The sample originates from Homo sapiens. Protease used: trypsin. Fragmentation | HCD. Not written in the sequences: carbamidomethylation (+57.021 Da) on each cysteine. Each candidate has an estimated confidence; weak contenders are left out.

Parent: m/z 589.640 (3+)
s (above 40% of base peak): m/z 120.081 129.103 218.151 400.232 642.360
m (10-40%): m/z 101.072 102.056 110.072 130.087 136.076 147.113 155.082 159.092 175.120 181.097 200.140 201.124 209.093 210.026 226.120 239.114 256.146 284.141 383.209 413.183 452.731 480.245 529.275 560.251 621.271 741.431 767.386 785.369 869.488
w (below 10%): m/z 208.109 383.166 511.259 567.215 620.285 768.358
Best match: QPPWEFLQVLEPGAR, 90%
Modifications: none; Formula: C83H123N21O22; Explained intensity: 58%; Source protein: Sperm-associated antigen 8 (SPAG8, Q99932); Location: 242-256; Protein's organism: Homo sapiens; Measured neutral mass: 1765.898 Da
Annotated peaks:
- a1, 101.07
- Imm-E, 102.06
- Imm-F, 120.08
- int. PG, 155.08
- Imm-W, 159.09
- y1, 175.12
- b2-H2O, 208.11
- b2-NH3, 209.09
- b2, 226.12
- int. PW-CO, 256.15
- int. PW, 284.14
- y4-NH3, 383.21
- y4, 400.23
- int. PWE, 413.18
- y5, 529.28
- int. PWEF, 560.25
- b5-H2O, 620.29
- b5-NH3, 621.27
- y6, 642.36
- y7, 741.43
- b6, 785.37
- y8, 869.49